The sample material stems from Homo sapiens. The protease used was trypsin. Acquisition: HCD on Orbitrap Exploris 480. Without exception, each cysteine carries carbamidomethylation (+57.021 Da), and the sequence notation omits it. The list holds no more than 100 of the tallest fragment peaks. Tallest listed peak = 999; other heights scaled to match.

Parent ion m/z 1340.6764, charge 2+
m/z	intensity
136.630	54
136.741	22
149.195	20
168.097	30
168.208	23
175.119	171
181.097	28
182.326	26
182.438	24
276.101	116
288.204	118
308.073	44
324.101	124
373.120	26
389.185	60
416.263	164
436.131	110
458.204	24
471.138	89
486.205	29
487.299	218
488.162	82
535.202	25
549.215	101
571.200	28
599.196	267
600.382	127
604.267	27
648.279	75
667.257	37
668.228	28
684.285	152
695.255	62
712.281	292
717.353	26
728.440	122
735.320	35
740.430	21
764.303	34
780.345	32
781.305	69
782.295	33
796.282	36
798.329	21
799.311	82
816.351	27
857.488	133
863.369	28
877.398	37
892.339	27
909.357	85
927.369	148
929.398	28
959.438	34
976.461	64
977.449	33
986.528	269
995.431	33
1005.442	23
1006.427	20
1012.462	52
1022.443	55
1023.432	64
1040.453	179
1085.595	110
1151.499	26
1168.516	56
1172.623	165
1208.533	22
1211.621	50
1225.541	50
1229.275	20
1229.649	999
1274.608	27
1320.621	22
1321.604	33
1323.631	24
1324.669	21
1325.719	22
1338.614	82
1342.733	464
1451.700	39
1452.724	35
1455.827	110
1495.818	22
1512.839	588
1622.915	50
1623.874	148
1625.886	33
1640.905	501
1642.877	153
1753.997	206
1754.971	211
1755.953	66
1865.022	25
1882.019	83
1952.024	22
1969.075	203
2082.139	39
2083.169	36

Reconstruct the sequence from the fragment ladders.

With m/z 1340.6764 and charge 2+, the precursor has a neutral mass of 2679.338 Da.

In the y series, reading runs from the C-terminus and begins at water plus a proton (19.018):
y1 175.119: +156.101 = R
y2 288.204: +113.085 = L/I
y3 416.263: +128.059 = Q
y4 487.299: +71.036 = A
y5 600.382: +113.083 = L/I
y6 728.440: +128.058 = Q
y7 857.488: +129.048 = E
y8 986.528: +129.040 = E
y9 1085.595: +99.067 = V
y10 1172.623: +87.028 = S
y11 1229.649: +57.026 = G
y12 1342.733: +113.084 = L/I
y13 1455.827: +113.094 = L/I
y14 1512.839: +57.012 = G
y15 1640.905: +128.066 = Q
y16 1753.997: +113.092 = L/I
y18 1969.075: +215.078 = a gap that could be N + T, or Q + S
y19 2082.139: +113.064 = L/I
How far from the last y ion to MH+? 598.21 = an unassigned stretch

Stepping through the b ions from the N-terminus, beginning from a proton (1.007):
b2 324.101: +323.094 = a gap that could be C(+57.02) + Y
b3 471.138: +147.037 = M(+15.99)
b4 599.196: +128.058 = Q
b5 712.281: +113.085 = L/I
b6 799.311: +87.030 = S
b7 927.369: +128.058 = Q
b8 1040.453: +113.084 = L/I
b9 1168.516: +128.063 = Q
b10 1225.541: +57.025 = G
b11 1338.614: +113.073 = L/I
b12 1451.700: +113.086 = L/I

Result: {323.094}M[+15.9949]QLSQLQGLLGSVEEQLAQLR, incomplete where a mass is shown. Leu and Ile weigh the same, so both are written L.

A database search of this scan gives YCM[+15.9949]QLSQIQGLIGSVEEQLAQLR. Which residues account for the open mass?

323.094 Da is YC[+57.0215], whose residues add up to 323.094.
Whole peptide: calculated 2679.336 Da, measured 2679.338.

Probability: 99%
Fragment ions:
175.12  y1+
276.10  int M[+15.9949]Q
288.20  y2+
308.07  int CM[+15.9949]
324.10  b2+
389.19  int M[+15.9949]QL
416.26  y3+
436.13  int CM[+15.9949]Q
471.14  b3+
487.30  y4+
535.20  b4-CH4SO+
549.22  int CM[+15.9949]QL
571.20  a4+
599.20  b4+
600.38  y5+
648.28  b5-CH4SO+
684.29  a5+
695.26  b5-NH3+
712.28  b5+
728.44  y6+
781.31  b6-H2O+
782.30  b6-NH3+
799.31  b6+
857.49  y7+
863.37  b7-CH4SO+
909.36  b7-H2O+
927.37  b7+
976.46  b8-CH4SO+
986.53  y8+
1012.46  a8+
1022.44  b8-H2O+
1023.43  b8-NH3+
1040.45  b8+
1085.60  y9+
1151.50  b9-NH3+
1168.52  b9+
1172.62  y10+
1225.54  b10+
1229.65  y11+
1320.62  b11-H2O+
1321.60  b11-NH3+
1325.72  y12-NH3+
1338.61  b11+
1342.73  y12+
1451.70  b12+
1455.83  y13+
1495.82  y14-NH3+
1512.84  y14+
1623.87  y15-NH3+
1640.91  y15+
1754.00  y16+
1865.02  y17-NH3+
1882.02  y17+
1952.02  y18-NH3+
1969.08  y18+
2082.14  y19+